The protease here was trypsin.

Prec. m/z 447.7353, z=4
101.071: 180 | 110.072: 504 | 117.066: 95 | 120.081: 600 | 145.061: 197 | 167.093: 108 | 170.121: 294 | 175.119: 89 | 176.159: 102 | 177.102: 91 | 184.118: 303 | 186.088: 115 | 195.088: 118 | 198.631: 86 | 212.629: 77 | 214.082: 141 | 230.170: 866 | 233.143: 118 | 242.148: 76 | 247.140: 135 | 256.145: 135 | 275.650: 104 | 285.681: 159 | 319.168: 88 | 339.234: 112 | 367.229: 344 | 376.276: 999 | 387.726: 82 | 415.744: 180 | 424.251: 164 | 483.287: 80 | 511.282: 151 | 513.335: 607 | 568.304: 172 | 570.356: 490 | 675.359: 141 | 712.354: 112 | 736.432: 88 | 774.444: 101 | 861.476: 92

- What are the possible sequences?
  [+229.1629]-HGSGSGQSSGFGHK[+229.1629]
P(correct): 0.99

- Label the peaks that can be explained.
    376.276 y1
  513.335 y2
  570.356 y3
  285.681 y3++
  774.444 y5
  387.726 y5++
  861.476 y6
  367.229 b1
  184.118 b1++
  424.251 b2
  212.629 b2++
  511.282 b3
  256.145 b3++
  568.304 b4
  712.354 b6
  247.140 b3-H2O++
  275.650 b4-H2O++
  319.168 b5-H2O++
  339.234 a1
  483.287 a3
  117.066 int. GS-CO
  145.061 int. GS
  167.093 int. GH-CO
  186.088 int. GQ
  195.088 int. GH
  101.071 Q immonium
  110.072 H immonium
  120.081 F immonium
  230.170 intact tag

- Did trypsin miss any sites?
  None present.

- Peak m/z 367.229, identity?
  The annotation at m/z 367.229 is b1, which stands for the first residue (H), charge 1+.

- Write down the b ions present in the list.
  b1, b2, b3, b4 and b6.

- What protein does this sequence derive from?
  Hornerin (HRNR, Q86YZ3), residues 922 to 935.